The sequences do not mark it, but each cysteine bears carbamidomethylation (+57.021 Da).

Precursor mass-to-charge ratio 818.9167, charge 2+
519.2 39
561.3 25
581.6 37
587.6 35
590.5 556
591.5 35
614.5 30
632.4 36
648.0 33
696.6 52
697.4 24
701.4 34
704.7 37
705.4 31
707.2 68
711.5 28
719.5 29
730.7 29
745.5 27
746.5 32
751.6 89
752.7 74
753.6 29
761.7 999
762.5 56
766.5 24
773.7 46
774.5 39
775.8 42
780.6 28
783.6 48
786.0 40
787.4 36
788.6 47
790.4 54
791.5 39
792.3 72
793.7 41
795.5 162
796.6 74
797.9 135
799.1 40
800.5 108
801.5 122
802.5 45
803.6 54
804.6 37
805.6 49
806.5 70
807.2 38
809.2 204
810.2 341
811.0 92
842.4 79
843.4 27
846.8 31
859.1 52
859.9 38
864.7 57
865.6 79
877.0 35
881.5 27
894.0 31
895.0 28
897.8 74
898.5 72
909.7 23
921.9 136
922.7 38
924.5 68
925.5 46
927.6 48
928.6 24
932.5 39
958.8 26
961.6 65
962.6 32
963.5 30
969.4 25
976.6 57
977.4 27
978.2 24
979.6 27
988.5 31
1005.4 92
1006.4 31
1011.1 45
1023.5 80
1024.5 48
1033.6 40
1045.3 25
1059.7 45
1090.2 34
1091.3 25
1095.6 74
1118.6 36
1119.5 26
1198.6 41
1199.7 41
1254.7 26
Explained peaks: 519.2 = y5, 590.5 = y10++, 632.4 = y6, 761.7 = y13++, 795.5 = y7, 796.6 = y7 iso1, 810.2 = p-H2O++, 842.4 = b7, 843.4 = b7 iso1, 924.5 = y8, 925.5 = y8 iso1, 988.5 = b8-NH3, 1005.4 = b8, 1006.4 = b8 iso1, 1023.5 = y9, 1024.5 = y9 iso1, 1118.6 = b9, 1119.5 = b9 iso1
Likeliest peptide: DINDRVEYLSSLGR (0.99)
Modifications: none | Formula: C69H113N21O25 | Monoisotopic mass: 1635.8216 Da | Intensity explained: 41% | Bond coverage: 7 of 13 | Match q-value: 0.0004

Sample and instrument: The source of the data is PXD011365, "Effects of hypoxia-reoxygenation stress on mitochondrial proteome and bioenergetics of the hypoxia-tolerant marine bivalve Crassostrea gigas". Source species: Magallana gigas. Protein cleavage by trypsin. Fragments were measured at unit resolution, so match them within 0.5 m/z.